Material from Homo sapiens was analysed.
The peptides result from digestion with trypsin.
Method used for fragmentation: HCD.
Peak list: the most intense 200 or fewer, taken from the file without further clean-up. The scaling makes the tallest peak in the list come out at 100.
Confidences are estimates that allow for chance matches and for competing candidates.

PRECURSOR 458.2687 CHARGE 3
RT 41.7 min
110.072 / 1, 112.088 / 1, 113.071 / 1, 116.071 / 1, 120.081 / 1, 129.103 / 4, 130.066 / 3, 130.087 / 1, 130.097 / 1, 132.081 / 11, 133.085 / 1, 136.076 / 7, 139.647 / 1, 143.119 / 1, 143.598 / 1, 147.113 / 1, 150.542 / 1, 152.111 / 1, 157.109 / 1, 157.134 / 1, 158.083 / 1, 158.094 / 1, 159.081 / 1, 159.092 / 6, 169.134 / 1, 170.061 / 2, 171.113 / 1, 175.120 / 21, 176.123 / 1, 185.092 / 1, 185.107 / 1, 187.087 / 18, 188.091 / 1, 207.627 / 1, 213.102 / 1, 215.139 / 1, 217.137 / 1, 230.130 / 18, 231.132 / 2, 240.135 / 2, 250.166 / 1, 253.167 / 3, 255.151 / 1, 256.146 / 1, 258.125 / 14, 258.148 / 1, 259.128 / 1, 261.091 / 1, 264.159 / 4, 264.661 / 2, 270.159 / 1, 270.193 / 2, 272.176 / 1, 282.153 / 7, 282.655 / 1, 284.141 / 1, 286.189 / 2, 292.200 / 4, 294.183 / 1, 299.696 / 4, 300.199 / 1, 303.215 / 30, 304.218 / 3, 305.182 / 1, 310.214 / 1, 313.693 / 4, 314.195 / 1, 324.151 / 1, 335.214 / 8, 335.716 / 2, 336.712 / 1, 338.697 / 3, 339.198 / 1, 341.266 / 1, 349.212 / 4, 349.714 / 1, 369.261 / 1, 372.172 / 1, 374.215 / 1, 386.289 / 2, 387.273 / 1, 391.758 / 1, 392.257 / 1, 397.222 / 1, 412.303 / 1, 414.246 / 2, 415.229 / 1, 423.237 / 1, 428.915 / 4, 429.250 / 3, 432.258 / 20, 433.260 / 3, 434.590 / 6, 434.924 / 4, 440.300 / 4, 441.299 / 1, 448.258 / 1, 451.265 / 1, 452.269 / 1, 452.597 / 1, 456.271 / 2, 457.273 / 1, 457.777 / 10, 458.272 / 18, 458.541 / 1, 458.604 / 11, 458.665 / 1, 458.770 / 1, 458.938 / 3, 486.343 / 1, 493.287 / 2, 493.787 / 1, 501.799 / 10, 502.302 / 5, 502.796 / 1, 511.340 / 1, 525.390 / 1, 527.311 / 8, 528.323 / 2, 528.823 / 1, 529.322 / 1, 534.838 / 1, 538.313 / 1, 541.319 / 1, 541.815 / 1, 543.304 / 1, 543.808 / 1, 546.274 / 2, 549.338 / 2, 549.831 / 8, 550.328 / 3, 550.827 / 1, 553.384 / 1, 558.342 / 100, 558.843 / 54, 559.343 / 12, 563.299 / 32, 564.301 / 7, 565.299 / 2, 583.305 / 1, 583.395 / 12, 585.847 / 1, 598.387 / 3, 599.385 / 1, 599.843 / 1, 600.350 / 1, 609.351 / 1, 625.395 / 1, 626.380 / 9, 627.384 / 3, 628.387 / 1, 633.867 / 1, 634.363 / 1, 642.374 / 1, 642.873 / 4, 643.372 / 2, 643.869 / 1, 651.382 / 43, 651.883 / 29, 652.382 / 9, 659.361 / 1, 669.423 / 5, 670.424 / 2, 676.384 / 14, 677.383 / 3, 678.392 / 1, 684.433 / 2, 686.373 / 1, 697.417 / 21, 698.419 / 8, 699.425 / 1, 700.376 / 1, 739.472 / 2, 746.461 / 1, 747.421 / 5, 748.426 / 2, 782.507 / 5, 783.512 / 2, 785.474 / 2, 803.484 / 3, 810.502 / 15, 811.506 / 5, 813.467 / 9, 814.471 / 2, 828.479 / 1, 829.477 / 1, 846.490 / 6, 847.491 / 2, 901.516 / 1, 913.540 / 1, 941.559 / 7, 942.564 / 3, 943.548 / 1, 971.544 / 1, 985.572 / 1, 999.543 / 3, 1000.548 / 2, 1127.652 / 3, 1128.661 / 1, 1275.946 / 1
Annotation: 175.120 y1 +R; 303.215 y2 +K; 152.111 y2²⁺; 432.258 y3 +E; 563.299 y4 +M; 282.153 y4²⁺; 676.384 y5 +L; 338.697 y5²⁺; 747.421 y6 +A; 374.215 y6²⁺; 846.490 y7 +V; 501.799 y8²⁺ +R; 558.342 y9²⁺ +I; 651.382 y10²⁺ +W; 434.590 y10³⁺; 258.125 b2 +AW; 527.311 b4 +IR; 264.159 b4²⁺; 626.380 b5 +V; 313.693 b5²⁺; 697.417 b6 +A; 349.212 b6²⁺; 810.502 b7 +L; 599.843 b10²⁺ +MEK; 157.109 y1-H2O; 158.094 y1-NH3; 286.189 y2-NH3; 143.598 y2-NH3²⁺; 414.246 y3-H2O; 415.229 y3-NH3; 207.627 y3-H2O²⁺; 546.274 y4-NH3; 659.361 y5-NH3; 828.479 y7-H2O; 985.572 y8-NH3; 493.287 y8-NH3²⁺; 549.338 y9-H2O²⁺; 549.831 y9-NH3²⁺; 642.374 y10-H2O²⁺; 642.873 y10-NH3²⁺; 255.151 b4-H2O²⁺; 609.351 b5-NH3; 305.182 b5-NH3²⁺; 230.130 a2; 598.387 a5; 669.423 a6; 782.507 a7; 452.597 parent-NH3³⁺; 458.272 parent³⁺; 143.119 internal VA-CO; 171.113 internal VA; 240.135 internal EK-H2O; 258.148 internal EK; 261.091 internal ME; 270.193 internal IR; 369.261 internal IRV; 440.300 internal IRVA; 456.271 internal WIR; 112.088 immonium R-NH3; 159.092 immonium W; 176.123 y1+i; 231.132 a2+i; 259.128 b2+i; 264.661 b4²⁺+i; 282.655 y4²⁺+i; 304.218 y2+i; 314.195 b5²⁺+i; 339.198 y5²⁺+i; 349.714 b6²⁺+i; 433.260 y3+i; 434.924 y10³⁺+i; 457.273 internal WIR+i; 458.604 parent³⁺+i; 458.938 parent³⁺+2i; 493.787 y8-NH3²⁺+i; 502.302 y8²⁺+i; 550.328 y9-NH3²⁺+i; 550.827 y9-NH3²⁺+2i; 558.843 y9²⁺+i; 559.343 y9²⁺+2i; 564.301 y4+i; 599.385 a5+i; 600.350 b10²⁺+i; 627.384 b5+i; 628.387 b5+2i; 643.372 y10-NH3²⁺+i; 643.869 y10-NH3²⁺+2i; 651.883 y10²⁺+i; 652.382 y10²⁺+2i; 670.424 a6+i; 677.383 y5+i; 678.392 y5+2i; 698.419 b6+i; 699.425 b6+2i; 748.426 y6+i; 783.512 a7+i; 811.506 b7+i; 847.491 y7+i
Putative peptide: AWIRVALMEKR (0.99)
PTMs: none
Precursor mass error: +2.4 ppm
Backbone bonds with an ion: 10 of 10
Species: Homo sapiens
Residues whose order the peaks leave open: none